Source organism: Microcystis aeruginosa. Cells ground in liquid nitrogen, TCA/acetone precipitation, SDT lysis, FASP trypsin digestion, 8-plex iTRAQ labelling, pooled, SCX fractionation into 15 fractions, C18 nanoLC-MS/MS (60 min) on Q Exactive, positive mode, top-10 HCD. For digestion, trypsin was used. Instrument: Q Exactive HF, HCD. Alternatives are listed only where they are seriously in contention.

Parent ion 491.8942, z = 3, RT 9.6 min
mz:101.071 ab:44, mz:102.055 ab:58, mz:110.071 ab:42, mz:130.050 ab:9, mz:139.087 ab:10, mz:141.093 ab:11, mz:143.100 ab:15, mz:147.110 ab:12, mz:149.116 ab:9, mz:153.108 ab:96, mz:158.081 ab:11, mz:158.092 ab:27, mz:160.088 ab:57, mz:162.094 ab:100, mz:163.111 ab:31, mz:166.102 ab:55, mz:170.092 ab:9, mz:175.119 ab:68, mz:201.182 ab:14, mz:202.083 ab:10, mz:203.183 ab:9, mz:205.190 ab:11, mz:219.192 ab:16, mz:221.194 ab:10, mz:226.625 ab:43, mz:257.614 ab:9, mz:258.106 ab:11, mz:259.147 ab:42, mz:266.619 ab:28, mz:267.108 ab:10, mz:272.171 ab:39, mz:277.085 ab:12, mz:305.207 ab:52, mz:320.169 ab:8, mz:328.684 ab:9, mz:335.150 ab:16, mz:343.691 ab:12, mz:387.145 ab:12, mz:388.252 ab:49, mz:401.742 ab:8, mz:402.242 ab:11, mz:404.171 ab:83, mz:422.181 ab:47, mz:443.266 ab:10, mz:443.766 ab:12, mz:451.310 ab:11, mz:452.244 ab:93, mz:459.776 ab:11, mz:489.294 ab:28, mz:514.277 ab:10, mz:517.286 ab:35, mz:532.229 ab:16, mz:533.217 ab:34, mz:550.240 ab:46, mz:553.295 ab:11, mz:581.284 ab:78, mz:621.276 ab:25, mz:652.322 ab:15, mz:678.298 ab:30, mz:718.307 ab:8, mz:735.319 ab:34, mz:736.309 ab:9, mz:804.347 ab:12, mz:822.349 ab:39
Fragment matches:
* 452.244 = b1
* 404.171 = y3-H2O
* 581.284 = b2
* 175.119 = y1
* 102.055 = immonium E
* 422.181 = y3
* 550.240 = y4
* 101.071 = immonium Q
* 822.349 = y8
* 735.319 = y7
* 533.217 = y4-NH3
* 678.298 = y6
* 266.619 = y4-H2O^2+
* 158.092 = y1-NH3
* 621.276 = y5
* 335.150 = y2
* 532.229 = y4-H2O
* 652.322 = b3
* 804.347 = y8-H2O
* 553.295 = a2
* 267.108 = y4-NH3^2+
* 202.083 = int. SGG
Peptide: (itraq8)-M(ox)EASGGAQSC(cam)R
Reliability: confident, 99%
Molecular formula: C49[13C]7H96N19[15N]O22S2 | Calculated mass: 1472.6655 Da | Mass error: -3.2 ppm | Bonds covered: 10 of 10 | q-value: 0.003 | Protein: Glucose 6-phosphate dehydrogenase assembly protein (opcA, B0JT84) | Location: 395-405 | Observed mass: 1472.661 Da | Order not fixed by the main ion series: none